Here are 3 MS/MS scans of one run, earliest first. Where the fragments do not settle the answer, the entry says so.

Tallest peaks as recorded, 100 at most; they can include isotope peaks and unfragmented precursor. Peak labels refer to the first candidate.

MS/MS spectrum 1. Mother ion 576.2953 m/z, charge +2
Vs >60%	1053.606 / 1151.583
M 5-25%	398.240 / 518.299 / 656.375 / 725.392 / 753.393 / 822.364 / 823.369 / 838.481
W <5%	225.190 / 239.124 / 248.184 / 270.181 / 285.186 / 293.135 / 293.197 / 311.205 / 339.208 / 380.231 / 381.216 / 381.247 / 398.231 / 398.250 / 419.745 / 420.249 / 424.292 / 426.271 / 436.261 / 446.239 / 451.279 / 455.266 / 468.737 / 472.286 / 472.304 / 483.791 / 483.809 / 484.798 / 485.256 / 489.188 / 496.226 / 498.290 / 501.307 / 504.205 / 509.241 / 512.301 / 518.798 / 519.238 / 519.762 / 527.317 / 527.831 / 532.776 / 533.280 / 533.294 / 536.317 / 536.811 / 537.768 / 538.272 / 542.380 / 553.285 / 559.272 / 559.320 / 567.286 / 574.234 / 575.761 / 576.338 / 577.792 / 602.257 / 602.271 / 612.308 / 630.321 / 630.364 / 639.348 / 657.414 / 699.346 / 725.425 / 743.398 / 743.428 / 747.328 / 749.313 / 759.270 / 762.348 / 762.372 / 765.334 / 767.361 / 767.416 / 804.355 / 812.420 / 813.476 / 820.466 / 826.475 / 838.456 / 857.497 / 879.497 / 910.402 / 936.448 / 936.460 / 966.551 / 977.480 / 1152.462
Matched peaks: 311.21 (b3-H2O), 398.24 (b4-H3PO4), 419.75 (y8-H3PO4²⁺), 420.25 (y8-H3PO4²⁺ iso1), 455.27 (y4-NH3), 468.74 (y8²⁺), 472.29 (y4), 483.79 (y9-H3PO4²⁺), 496.23 (b4), 527.32 (prec-H3PO4²⁺), 532.78 (y9²⁺), 533.28 (y9²⁺ iso1), 559.32 (y5), 567.29 (prec-H2O²⁺), 639.35 (y6-NH3), 656.38 (y6), 725.39 (y7-H3PO4), 838.48 (y8-H3PO4), 879.50 (b9-H3PO4), 936.46 (y8), 977.48 (b9), 1151.58 (prec)
Potential peptides: {"SKLS[Phospho]PSPSLR": "99%"}
Backbone bonds with an ion: 6 of 9

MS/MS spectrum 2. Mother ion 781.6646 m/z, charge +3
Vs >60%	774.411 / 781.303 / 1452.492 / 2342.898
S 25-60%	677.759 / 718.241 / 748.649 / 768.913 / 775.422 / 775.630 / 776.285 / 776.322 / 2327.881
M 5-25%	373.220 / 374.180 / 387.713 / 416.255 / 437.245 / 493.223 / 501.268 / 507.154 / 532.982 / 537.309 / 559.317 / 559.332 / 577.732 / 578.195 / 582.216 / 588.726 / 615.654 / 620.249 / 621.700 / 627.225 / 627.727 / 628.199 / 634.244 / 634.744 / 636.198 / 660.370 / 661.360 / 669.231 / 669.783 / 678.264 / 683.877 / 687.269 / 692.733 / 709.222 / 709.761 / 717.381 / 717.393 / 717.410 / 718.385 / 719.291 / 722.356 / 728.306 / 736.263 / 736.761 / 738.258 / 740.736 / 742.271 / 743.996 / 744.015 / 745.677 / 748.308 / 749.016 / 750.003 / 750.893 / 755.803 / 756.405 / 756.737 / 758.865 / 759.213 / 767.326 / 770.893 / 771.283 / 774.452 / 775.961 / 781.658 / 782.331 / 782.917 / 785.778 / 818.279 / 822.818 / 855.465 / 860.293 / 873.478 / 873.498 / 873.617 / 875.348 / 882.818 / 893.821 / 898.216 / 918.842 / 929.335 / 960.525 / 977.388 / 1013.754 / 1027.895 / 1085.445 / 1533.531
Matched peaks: 373.22 (y3), 387.71 (y8²⁺), 437.25 (y9²⁺), 537.31 (y11²⁺), 559.32 (y5), 660.37 (y6), 717.39 (y7), 749.02 (prec-H3PO4³⁺), 756.41 (y8-H2O), 774.41 (y8), 776.29 (b13-H2O²⁺), 855.47 (y9-H2O), 860.29 (b7), 873.48 (y9), 960.53 (y10), 977.39 (b18-NH3²⁺), 1027.90 (b19-NH3²⁺), 1085.45 (y20-NH3²⁺), 1452.49 (b12-H2O)
Potential peptides: {"RTSSTC[Carbamidomethyl]S[Phospho]NES[Phospho]LSVGGTSVTPR": "20%", "RTSS[Phospho]TC[Carbamidomethyl]SNES[Phospho]LSVGGTSVTPR": "20%", "RTS[Phospho]STC[Carbamidomethyl]SNES[Phospho]LSVGGTSVTPR": "15%", "RTSST[Phospho]C[Carbamidomethyl]SNES[Phospho]LSVGGTSVTPR": "10%"}
The doubt is over which residue is modified.

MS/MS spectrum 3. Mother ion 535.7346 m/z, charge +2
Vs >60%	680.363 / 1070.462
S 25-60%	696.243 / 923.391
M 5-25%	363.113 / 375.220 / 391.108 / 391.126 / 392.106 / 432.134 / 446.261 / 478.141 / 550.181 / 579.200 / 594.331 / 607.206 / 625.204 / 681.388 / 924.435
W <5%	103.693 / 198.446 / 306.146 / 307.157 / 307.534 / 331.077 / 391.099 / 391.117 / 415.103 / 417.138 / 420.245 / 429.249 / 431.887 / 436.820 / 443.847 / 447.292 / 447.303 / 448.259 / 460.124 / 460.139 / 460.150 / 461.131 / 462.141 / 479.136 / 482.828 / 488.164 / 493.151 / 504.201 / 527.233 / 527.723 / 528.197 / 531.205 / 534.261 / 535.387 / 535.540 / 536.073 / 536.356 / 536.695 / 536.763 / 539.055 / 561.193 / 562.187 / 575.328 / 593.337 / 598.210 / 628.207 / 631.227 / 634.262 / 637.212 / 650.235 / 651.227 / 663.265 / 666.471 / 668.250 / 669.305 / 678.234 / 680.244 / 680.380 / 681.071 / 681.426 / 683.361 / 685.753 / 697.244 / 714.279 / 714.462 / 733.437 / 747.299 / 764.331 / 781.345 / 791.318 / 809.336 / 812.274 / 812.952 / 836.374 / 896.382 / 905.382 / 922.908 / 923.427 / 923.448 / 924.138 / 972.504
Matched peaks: 306.15 (internal SFA), 363.11 (a2), 375.22 (y3), 391.11 (b2), 446.26 (y4), 460.12 (b3-H2O), 461.13 (b3-H2O iso1), 478.14 (b3), 575.33 (y5-H2O), 593.34 (y5), 607.21 (b4-H2O), 625.20 (b4), 668.25 (a5), 678.23 (b5-H2O), 680.36 (y6), 696.24 (b5), 697.24 (b5 iso1), 791.32 (b6-H2O), 809.34 (b6), 905.38 (y7-H2O), 923.39 (y7), 1070.46 (prec)
Potential peptides: {"FY[Phospho]SFALDK": "99%"}
Backbone bonds with an ion: 6 of 7; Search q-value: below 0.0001

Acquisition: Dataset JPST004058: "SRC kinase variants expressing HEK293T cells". Sample from Homo sapiens. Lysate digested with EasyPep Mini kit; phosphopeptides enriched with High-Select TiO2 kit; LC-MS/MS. Experimental condition: strain: HEK293T; material: cell lysate; extract: TiO2 phosphopeptide enrichment. Peptides were generated by digestion with trypsin.